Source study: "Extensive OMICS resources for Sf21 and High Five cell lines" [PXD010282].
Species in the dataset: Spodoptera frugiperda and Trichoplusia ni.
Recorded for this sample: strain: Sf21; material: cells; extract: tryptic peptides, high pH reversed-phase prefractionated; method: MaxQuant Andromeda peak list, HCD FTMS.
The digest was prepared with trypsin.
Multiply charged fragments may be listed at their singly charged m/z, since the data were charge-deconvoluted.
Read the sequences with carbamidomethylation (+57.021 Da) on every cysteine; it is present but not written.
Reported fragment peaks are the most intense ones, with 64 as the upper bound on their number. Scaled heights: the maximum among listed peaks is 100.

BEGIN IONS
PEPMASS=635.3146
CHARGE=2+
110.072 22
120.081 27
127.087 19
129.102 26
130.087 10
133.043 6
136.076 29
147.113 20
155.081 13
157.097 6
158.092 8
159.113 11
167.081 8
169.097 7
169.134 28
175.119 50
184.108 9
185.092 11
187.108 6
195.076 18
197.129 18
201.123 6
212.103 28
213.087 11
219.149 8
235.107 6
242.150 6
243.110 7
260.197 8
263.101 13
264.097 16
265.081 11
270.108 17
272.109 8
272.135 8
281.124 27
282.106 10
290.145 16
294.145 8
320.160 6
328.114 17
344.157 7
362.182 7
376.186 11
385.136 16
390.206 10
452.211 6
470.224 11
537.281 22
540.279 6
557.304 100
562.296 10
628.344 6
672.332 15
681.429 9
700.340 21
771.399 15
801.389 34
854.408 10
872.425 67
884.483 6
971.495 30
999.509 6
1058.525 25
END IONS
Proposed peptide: NPSVATYFTNR
P(correct): 99%
Modified residues: none | Chemical formula: C56H84N16O18 | Precursor mass error: -0.2 ppm | Matched intensity: 47% | Bonds covered: 8 of 10 | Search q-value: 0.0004 | Precursor neutral mass: 1268.615 Da | Order taken from the database: N1-P2, T9-N10
Peak identities: immonium F at 120.081, immonium Y at 136.076, internal-PS-CO at 157.097, y1-NH3 at 158.092, internal-SV-CO at 159.113, internal-PS-H2O at 167.081, internal-SV-H2O at 169.097, y1 at 175.119, a2 at 184.108, internal-PS at 185.092, internal-SV at 187.108, b2-NH3 at 195.076, b2 at 212.103, y2-NH3 at 272.135, b3-H2O at 281.124, b3-NH3 at 282.106, y3 at 390.206, b5-NH3 at 452.211, y4 at 537.281, y5 at 700.340, y6 at 801.389, y7-H2O at 854.408, y7 at 872.425, y8 at 971.495, y9 at 1058.525